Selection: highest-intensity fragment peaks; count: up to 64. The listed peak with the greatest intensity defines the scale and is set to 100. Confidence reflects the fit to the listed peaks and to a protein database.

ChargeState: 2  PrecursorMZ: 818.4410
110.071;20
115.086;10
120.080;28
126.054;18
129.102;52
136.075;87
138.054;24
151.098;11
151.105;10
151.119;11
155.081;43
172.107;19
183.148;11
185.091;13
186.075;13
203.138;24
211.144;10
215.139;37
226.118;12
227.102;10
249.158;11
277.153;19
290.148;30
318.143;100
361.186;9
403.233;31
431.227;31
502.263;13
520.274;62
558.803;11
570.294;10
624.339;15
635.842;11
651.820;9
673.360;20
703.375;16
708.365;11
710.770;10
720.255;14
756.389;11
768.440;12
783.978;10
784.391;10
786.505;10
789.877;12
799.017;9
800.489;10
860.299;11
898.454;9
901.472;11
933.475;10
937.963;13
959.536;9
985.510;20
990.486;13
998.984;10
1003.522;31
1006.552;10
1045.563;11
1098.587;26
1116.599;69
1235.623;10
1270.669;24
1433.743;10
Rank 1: IPGNYKLTASAPGYLA
Chance of being right: 90%
Other possibilities: none found
Molecular formula: C76H118N18O22 | Monoisotopic mass: 1634.8668 Da | Explained intensity: 42% | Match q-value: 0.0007 | Species: Homo sapiens | Observed mass: 1634.867 Da
Labelled peaks: 318.143: internal-PGY, 136.075: immonium Y, 1116.599: b11+, 520.274: y5+, 431.227: internal-PGYL, 1098.587: b11-H2O+, 1270.669: b13+, 203.138: y2+, 673.360: b6+, 768.440: b7-H2O+, 226.118: internal-APG, 558.803: b11++, 183.148: a2+, 635.842: b13++, 708.365: b14-H2O++, 1045.563: b10+, 211.144: b2+, 1433.743: b14+

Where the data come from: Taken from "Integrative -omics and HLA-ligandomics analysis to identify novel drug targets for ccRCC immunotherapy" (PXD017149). Organism: Homo sapiens. Recorded for this sample: material: tumor tissue; clinical group: clear cell renal cell carcinoma; extract: HLA class II peptides (Tü39 and L243 immunoprecipitation). Note that the peptides were measured with no protease digestion. The mass spectrometer used was LTQ Orbitrap, with HCD as the fragmentation method.